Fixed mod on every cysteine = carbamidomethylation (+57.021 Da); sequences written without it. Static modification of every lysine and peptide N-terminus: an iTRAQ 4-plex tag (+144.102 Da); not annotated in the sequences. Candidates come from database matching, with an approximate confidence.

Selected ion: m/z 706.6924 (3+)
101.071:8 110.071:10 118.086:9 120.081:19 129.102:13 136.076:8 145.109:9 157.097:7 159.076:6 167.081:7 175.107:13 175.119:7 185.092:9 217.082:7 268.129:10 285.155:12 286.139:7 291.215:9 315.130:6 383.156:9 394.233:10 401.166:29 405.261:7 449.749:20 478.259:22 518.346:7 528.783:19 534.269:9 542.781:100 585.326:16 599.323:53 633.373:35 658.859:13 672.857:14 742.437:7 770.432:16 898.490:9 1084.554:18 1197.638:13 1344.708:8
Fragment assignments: immonium Q at 101.071 | immonium H at 110.071 | y1 at 118.086 | immonium F at 120.081 | tag ion at 145.109 | y2-H2O at 157.097 | int. PS-H2O at 167.081 | y2 at 175.107 | int. PS at 185.092 | int. TD at 217.082 | y3-H2O at 285.155 | y3-NH3 at 286.139 | int. QGE at 315.130 | int. PSTD at 401.166 | b2 at 405.261 | b6²⁺ at 449.749 | b7²⁺ at 478.259 | b3 at 518.346 | b8-NH3²⁺ at 534.269 | b8²⁺ at 542.781 | b9²⁺ at 599.323 | b4 at 633.373 | b10²⁺ at 672.857 | a5 at 742.437 | b5 at 770.432 | b6 at 898.490 | b8 at 1084.554 | b9 at 1197.638 | b10 at 1344.708
Top candidate: FLLDHQGELFPSTDAQGV 99%
Modified residues: only the fixed ones
Formula: C93[13C]3H144N23[15N]O30
Monoisotopic mass: 2117.0551 Da
Mass error: +0.1 ppm
Intensity explained: 81%
Protein: Rho GTPase-activating protein 1 (Arhgap1, Q5FWK3)
Taxon: Mus musculus

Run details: The sample material stems from Mus musculus. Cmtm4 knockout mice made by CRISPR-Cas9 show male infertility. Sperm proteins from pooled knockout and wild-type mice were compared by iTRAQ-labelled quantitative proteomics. Enzyme: trypsin. These spectra were measured on Q Exactive.